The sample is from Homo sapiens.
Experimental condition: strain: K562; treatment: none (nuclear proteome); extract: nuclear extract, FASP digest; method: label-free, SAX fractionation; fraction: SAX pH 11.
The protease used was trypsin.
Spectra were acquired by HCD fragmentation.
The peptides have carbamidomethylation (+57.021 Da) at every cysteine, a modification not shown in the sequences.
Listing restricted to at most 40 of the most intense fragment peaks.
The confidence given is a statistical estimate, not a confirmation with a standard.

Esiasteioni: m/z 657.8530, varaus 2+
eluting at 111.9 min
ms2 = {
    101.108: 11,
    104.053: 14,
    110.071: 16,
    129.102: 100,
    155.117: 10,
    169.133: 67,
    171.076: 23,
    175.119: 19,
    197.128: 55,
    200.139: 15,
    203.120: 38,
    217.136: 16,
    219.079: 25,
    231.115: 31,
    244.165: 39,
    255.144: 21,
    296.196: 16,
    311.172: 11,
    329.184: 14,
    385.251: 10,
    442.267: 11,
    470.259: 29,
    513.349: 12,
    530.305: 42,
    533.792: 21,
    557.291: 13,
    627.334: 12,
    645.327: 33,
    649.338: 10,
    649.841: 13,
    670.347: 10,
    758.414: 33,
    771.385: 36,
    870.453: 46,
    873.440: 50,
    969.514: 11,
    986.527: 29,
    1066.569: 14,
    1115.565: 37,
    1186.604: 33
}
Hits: {"KAELDIDALNGR": "99%"}
Modified residues: none
Molecular formula: C55H95N17O20
Calculated monoisotopic mass: 1313.6939 Da
Observed mass: 1313.691 Da
Fragment assignments: y8 (873.440) | y5 (530.305) | y10 (1115.565) | y7 (758.414) | y11 (1186.604) | y6 (645.327) | y9 (986.527) | y1 (175.119) | b2 (200.139) | b3 (329.184) | b5 (557.291) | prec-NH3++ isotope (649.841) | a1 (101.108) | b3-H2O (311.172) | b9 (969.514) | b4 (442.267) | prec-NH3++ (649.338)